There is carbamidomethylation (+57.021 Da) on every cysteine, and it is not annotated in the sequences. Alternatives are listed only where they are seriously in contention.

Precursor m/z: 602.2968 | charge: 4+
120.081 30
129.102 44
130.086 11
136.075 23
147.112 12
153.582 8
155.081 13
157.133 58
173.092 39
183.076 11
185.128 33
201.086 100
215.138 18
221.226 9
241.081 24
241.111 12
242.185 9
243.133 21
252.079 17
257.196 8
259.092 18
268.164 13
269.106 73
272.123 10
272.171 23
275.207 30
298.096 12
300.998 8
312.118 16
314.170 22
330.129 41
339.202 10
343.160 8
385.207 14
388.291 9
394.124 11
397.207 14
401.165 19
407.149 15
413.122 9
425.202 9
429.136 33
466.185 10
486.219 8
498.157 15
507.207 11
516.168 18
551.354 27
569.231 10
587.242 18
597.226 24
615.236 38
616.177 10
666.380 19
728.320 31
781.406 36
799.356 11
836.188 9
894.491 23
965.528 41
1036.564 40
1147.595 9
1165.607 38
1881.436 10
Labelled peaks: {"y(1)-H2O": 129.102, "y(1)-NH3": 130.086, "imm(Y)": 136.075, "y(1)": 147.112, "LA-CO internal": 157.133, "AE-CO internal": 173.092, "AE-H2O internal": 183.076, "LA internal": 185.128, "AE internal": 201.086, "IE-CO internal": 215.138, "EE-H2O internal": 241.081, "a(2)": 241.111, "LK internal": 242.185, "IE internal": 243.133, "y(2)-H2O": 257.196, "EE internal": 259.092, "b(2)": 269.106, "EAA internal": 272.123, "y(2)": 275.207, "HC internal": 298.096, "AEE-H2O internal": 312.118, "LAE internal": 314.170, "AEE internal": 330.129, "AIEA internal": 385.207, "y(3)": 388.291, "DDY internal": 394.124, "AEEA internal": 401.165, "b(3)": 429.136, "b(4)-H2O": 498.157, "IDDY internal": 507.207, "b(4)": 516.168, "y(4)": 551.354, "a(5)": 587.242, "b(5)-H2O": 597.226, "b(5)": 615.236, "y(5)": 666.380, "b(6)": 728.320, "y(6)": 781.406, "b(7)": 799.356, "y(7)": 894.491, "y(8)": 965.528, "y(9)": 1036.564, "y(10)-H2O": 1147.595, "y(10)": 1165.607}
Interpretation: MHCSVLAEEAIEAAIDDYLKK - 0.99
Molecular formula: C104H168N26O35S2 | Theoretical neutral mass: 2405.1607 Da | Error: -1.1 ppm | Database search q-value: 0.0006

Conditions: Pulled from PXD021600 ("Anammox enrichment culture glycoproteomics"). The study covers Candidatus Kuenenia stuttgartensis and Candidatus Brocadia sapporoensis. Recorded for this sample: material: enrichment culture biomass. Proteolysis: trypsin. The mass spectrometer used was Q Exactive, with HCD as the fragmentation method.